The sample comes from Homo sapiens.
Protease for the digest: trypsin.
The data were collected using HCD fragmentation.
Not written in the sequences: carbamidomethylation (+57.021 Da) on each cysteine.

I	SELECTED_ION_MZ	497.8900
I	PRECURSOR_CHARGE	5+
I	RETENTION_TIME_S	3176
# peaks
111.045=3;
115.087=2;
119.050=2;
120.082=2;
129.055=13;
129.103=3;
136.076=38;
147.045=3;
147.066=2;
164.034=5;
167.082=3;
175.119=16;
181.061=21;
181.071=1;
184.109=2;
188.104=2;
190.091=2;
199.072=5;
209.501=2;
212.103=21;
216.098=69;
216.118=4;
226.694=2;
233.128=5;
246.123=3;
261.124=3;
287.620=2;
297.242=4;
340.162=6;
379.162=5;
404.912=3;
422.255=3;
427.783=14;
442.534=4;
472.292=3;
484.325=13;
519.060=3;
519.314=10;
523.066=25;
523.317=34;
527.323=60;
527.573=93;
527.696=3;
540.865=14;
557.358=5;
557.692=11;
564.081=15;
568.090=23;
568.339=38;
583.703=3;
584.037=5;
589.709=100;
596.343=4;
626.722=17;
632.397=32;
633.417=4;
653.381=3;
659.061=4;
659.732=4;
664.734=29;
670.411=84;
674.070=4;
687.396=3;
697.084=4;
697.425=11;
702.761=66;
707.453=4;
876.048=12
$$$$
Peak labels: 175.119 -> y1, 472.292 -> y4, 427.783 -> y7++, 484.325 -> y8++, 540.865 -> y9++, 557.358 -> y14+++, 589.709 -> y15+++, 632.397 -> y16+++, 670.411 -> y17+++, 702.761 -> y18+++, 216.098 -> b2, 379.162 -> b3, 199.072 -> b2-NH3, 188.104 -> a2, 184.109 -> int(PN-CO), 212.103 -> int(PN), 233.128 -> int(YP-CO), 261.124 -> int(YP), 340.162 -> int(PNQ), 687.396 -> int(PTRFGK), 120.082 -> Imm-F, 136.076 -> Imm-Y, 557.692 -> y14+++ isotope
Putative IDs: {"SQYPNQPTRFGKLLLRLPSLR at M+1": "80%"}